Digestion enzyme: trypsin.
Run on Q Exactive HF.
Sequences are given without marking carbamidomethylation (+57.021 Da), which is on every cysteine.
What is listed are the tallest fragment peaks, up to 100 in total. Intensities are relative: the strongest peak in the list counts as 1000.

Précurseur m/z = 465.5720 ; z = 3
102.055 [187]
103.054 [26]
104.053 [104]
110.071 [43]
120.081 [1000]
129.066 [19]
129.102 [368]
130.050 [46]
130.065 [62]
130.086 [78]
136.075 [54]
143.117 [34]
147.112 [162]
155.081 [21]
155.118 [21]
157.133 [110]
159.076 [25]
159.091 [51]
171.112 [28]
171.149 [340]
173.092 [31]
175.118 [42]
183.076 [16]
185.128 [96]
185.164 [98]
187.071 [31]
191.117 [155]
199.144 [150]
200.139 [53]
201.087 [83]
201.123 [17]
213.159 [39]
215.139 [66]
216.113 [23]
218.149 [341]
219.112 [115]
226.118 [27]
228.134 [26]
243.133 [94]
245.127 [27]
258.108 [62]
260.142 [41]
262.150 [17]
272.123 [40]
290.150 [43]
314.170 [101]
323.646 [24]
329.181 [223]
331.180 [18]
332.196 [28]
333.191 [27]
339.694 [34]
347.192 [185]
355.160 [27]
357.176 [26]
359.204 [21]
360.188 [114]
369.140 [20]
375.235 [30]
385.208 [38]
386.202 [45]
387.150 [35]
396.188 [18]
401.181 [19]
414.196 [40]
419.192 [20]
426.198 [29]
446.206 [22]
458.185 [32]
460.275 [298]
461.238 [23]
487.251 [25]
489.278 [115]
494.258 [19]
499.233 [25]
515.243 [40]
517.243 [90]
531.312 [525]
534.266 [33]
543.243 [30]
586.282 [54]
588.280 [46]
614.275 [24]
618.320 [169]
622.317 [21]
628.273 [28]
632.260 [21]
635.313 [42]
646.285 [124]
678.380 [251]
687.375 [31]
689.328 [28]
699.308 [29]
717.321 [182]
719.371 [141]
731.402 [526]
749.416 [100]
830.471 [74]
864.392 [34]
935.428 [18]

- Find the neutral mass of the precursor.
  Neutral mass: 1393.694 Da; formula: (m/z − 1.00728) × 3.

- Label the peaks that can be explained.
  102.055 -> immonium E; 104.053 -> immonium M; 120.081 -> immonium F; 129.102 -> y1-H2O; 130.086 -> y1-NH3; 147.112 -> y1; 157.133 -> internal AI-CO; 159.076 -> internal GE-CO; 173.092 -> internal EA-CO; 183.076 -> internal EA-H2O; 185.128 -> internal AI; 187.071 -> internal GE; 191.117 -> internal AF-CO; 200.139 -> y2-H2O; 201.087 -> internal EA; 201.123 -> y2-NH3; 215.139 -> internal IE-CO; 218.149 -> y2; 219.112 -> internal AF; 243.133 -> internal IE; 258.108 -> internal GEA; 260.142 -> b2; 272.123 -> internal AEA; 290.150 -> internal AFA; 314.170 -> internal AIE; 323.646 -> b6++; 329.181 -> y3-H2O; 331.180 -> y6-NH3++; 332.196 -> internal FAI; 339.694 -> y6++; 347.192 -> y3; 385.208 -> internal AIEA; 386.202 -> internal KGEA; 387.150 -> internal GEAE; 419.192 -> internal AEAF; 446.206 -> b4; 460.275 -> y4; 461.238 -> internal FAIE; 499.233 -> b5-H2O; 517.243 -> b5; 531.312 -> y5; 628.273 -> b6-H2O; 646.285 -> b6; 678.380 -> y6; 689.328 -> a7; 699.308 -> b7-H2O; 717.321 -> b7; 731.402 -> y7-H2O; 749.416 -> y7; 864.392 -> b8; 935.428 -> b9

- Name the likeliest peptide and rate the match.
  MKGEAEAFAIEAK
Confidence: 99%

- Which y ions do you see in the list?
  y1, y2, y3, y4, y5, y6 and y7.

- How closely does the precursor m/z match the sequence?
  The m/z calculates to 465.5710, so the error is +2.2 ppm.

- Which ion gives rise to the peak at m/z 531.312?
  It is y5 at m/z 531.312: the last 5 residues (AIEAK), charge 1+.